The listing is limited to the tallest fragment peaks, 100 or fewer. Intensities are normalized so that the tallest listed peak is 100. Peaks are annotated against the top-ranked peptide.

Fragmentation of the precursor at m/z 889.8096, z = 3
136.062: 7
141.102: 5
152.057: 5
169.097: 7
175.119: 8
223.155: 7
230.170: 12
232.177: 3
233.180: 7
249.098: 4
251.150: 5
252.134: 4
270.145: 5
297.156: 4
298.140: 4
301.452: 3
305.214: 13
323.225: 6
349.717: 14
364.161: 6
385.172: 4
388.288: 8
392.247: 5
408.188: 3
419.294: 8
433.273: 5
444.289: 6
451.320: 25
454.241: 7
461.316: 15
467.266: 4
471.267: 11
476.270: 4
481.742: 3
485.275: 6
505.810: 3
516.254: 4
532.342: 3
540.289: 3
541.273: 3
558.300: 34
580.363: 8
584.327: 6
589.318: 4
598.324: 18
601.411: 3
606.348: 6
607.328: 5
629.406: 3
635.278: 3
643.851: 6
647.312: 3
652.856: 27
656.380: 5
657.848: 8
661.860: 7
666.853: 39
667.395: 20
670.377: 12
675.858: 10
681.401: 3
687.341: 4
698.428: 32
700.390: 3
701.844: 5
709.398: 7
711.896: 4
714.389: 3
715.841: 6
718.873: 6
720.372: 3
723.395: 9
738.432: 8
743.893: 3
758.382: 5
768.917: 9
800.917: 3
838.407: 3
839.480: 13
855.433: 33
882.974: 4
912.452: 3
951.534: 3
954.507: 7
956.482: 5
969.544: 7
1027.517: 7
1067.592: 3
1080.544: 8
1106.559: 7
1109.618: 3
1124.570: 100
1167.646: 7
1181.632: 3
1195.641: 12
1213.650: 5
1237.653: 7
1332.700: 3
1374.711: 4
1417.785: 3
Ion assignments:
y1	451.32
y2	580.36
y3	667.40
y4	738.43
y5	839.48
y6	954.51
y7	1067.59
y8	1181.63
b1	392.25
b4(2+)	505.81
b6(2+)	606.35
b7(2+)	670.38
b8(2+)	743.89
b9(2+)	800.92
b7-17(2+)	661.86
b12-18(2+)	956.48
tag ion	305.21
Top candidate: (tmtpro)-SK(tmtpro)GESNQM(ox)NLDTASEK(tmtpro) 0.99
Error: +2.5 ppm
Matched intensity: 17%
Bonds covered: 12 of 15
From protein: E3 ubiquitin-protein ligase RING2 (Rnf2, Q9CQJ4)
Location: 274-289
Organism: Mus musculus
Residues the ladder does not order: K2-E4, S5-N6

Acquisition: This one is from Mus musculus. Sample conditions: run type: fraction series; material: leukemia cells from xenograft; health: CRLF2-rearranged Ph-like B-cell acute lymphoblastic leukemia; treatment: ruxolitinib in vivo; extract: TiO2 phosphopeptide enrichment; mixed channels: ruxolitinib 0, 3, 7, 28, 56 days in two xenograft models; fraction: 16. The digesting enzyme was trypsin. MS instrument: Q Exactive HF | fragmentation: HCD.